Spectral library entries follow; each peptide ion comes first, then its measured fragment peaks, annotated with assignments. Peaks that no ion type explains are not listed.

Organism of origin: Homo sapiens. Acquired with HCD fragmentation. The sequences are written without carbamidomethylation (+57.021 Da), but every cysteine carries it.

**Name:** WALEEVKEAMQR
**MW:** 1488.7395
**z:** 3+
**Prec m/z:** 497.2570
157.134 [22%] "int AL-28", 159.092 [88%] "imm. W"
175.120 [22%] "y1", 185.129 [20%] "int AL"
215.140 [14%] "int LE-28", 230.129 [29%] "a2"
243.134 [19%] "int LE", 258.125 [22%] "b2"
259.093 [12%] "int EE", 303.179 [12%] "y2"
314.172 [6%] "int ALE", 372.179 [16%] "int LEE"
381.701 [20%] "y6^2", 431.237 [19%] "y7^2"
434.221 [14%] "y3", 443.216 [10%] "int ALEE"
486.750 [22%] "y8-18^2", 491.580 [31%] "prec-17^3"
505.257 [56%] "y4", 551.272 [24%] "y9-18^2"
560.281 [32%] "y9^2", 616.291 [6%] "y5-18"
616.821 [61%] "y10^2", 634.299 [96%] "y5"
652.339 [100%] "y11^2", 762.396 [67%] "y6"
861.467 [22%] "y7", 990.508 [17%] "y8"
1119.549 [14%] "y9"
//
P(correct): 0.99